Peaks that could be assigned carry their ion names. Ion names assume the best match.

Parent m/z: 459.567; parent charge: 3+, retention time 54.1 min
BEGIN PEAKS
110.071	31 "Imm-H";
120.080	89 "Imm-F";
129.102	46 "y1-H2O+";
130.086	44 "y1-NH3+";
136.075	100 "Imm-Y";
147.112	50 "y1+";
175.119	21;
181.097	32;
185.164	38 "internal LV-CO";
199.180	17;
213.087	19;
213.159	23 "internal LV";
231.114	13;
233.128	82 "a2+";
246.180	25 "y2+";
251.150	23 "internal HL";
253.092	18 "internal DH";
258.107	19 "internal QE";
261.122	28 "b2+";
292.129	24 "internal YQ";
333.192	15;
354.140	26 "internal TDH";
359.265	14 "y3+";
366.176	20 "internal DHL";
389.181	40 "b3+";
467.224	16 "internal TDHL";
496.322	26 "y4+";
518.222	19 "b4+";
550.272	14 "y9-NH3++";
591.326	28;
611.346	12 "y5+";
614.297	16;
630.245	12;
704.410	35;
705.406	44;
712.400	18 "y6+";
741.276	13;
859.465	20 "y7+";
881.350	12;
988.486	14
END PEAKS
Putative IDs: {"PYQEFTDHLVK": "99%"}
PTMs: none
Formula: C64H93N15O19
Theoretical neutral mass: 1375.6772 Da
Bond coverage: 9 of 10
Order not fixed by the main ion series: P1-Y2

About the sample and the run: Sample from Homo sapiens. The sample: clinical group: histologically normal; time: adult; material: CD8+ T cells; extract: basic reversed-phase peptide fractionation; method: basic reversed-phase fractionation, LTQ Orbitrap Elite; fraction: 12. Fragmentation mode: HCD.